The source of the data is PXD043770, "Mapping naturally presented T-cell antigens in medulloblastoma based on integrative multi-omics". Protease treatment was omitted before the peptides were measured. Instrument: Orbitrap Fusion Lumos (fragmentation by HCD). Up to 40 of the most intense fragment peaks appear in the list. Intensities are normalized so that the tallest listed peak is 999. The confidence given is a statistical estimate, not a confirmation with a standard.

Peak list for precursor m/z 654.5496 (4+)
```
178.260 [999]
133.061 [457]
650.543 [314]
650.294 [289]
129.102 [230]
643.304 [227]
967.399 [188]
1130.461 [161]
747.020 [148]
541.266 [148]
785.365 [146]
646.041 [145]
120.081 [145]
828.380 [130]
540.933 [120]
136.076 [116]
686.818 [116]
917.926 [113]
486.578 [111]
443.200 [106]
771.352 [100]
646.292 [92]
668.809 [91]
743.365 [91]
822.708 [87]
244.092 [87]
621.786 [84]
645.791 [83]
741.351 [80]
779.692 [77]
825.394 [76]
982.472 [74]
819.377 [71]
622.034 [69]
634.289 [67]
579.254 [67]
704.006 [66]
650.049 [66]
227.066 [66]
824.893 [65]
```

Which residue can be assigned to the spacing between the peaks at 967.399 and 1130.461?
Observed 163.062, residue mass 163.063, matched to tyrosine (Y).

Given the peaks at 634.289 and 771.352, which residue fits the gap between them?
The peaks are 137.063 apart, matching histidine (H) with residue mass 137.059.

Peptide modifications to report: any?
No modification to report.

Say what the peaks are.
| m/z | ion |
|---|---|
| 133.061 | y1 |
| 967.399 | y8 |
| 1130.461 | y9 |
| 634.289 | b6 |
| 771.352 | b7 |
| 443.200 | b8^2 |
| 579.254 | b12^2 |
| 643.304 | b13^2 |
| 686.818 | b14^2 |
| 743.365 | b15^2 |
| 824.893 | b16^2 |
| 917.926 | b18^2 |
| 704.006 | b20^3 |
| 747.020 | b21^3 |
| 785.365 | b22^3 |
| 828.380 | b23^3 |
| 244.092 | y2-H2O |
| 650.049 | prec-H2O^4 |
| 650.294 | prec-NH3^4 |
| 120.081 | imm(F) |
| 136.076 | imm(Y) |
| 650.543 | prec-NH3^4 M+1 |
| 825.394 | b16^2 M+1 |

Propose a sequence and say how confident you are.
GGDFTRHNGTGGKSIYGEKFEDEN [confident]

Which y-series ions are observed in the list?
y1, y8 and y9.

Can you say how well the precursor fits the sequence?
Against the calculated m/z of 654.5494, the error is +0.3 ppm.